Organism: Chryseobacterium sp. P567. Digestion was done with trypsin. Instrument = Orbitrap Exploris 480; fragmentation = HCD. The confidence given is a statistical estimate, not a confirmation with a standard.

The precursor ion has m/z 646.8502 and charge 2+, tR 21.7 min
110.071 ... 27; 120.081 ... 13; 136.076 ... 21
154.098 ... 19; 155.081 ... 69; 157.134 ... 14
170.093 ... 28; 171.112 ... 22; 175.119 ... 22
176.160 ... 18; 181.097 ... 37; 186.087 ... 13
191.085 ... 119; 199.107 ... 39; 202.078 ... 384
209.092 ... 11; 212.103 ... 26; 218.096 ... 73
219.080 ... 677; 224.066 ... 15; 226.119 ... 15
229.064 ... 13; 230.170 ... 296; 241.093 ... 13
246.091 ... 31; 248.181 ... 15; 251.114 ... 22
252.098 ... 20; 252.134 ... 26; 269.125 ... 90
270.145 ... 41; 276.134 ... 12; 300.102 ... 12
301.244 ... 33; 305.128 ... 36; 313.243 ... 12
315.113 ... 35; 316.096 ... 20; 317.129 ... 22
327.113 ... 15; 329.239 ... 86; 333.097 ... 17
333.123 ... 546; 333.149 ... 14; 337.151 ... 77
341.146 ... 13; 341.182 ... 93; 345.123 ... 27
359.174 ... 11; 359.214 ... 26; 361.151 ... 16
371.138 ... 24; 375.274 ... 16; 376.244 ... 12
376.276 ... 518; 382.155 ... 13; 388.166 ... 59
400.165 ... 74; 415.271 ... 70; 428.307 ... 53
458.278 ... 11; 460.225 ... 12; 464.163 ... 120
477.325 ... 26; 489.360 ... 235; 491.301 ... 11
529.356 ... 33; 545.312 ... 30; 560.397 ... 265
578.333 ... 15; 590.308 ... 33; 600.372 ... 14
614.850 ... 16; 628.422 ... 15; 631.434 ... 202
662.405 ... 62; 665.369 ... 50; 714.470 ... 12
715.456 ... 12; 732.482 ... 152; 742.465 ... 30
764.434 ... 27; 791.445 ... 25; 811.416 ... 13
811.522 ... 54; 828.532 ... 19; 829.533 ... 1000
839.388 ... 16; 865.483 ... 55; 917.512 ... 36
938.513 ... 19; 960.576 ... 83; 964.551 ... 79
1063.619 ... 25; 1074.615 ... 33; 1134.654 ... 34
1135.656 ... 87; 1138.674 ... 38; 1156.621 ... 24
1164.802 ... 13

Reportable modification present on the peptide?
Yes, the peptide bears oxidation on M1 and a TMT 6/10/11-plex tag on K10.

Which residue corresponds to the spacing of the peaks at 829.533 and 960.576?
The distance between the peaks is 131.043, which fits the residue mass of methionine (M), 131.040.

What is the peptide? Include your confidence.
M(ox)ANMPTAAIK(tmt)
Confidence in the match: almost certain

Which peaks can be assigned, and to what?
{"155.081": "b2-CH4SO", "171.112": "int. PT-CO", "181.097": "int. PT-H2O", "186.087": "int. AN", "191.085": "a2", "199.107": "int. PT", "218.096": "int. NM-CO", "219.080": "b2", "230.170": "whole tag", "246.091": "int. NM", "252.134": "int. PTA-H2O", "269.125": "b3-CH4SO", "270.145": "int. PTA", "305.128": "a3", "315.113": "b3-H2O", "316.096": "b3-NH3", "317.129": "int. ANM", "333.123": "b3", "341.182": "int. PTAA", "376.276": "y1", "400.165": "b4-CH4SO", "415.271": "y6++", "464.163": "b4", "489.360": "y2", "560.397": "y3", "614.850": "prec-CH4SO++", "631.434": "y4", "714.470": "y5-H2O", "715.456": "y5-NH3", "732.482": "y5", "811.522": "y6-H2O", "829.533": "y6", "960.576": "y7", "1074.615": "y8"}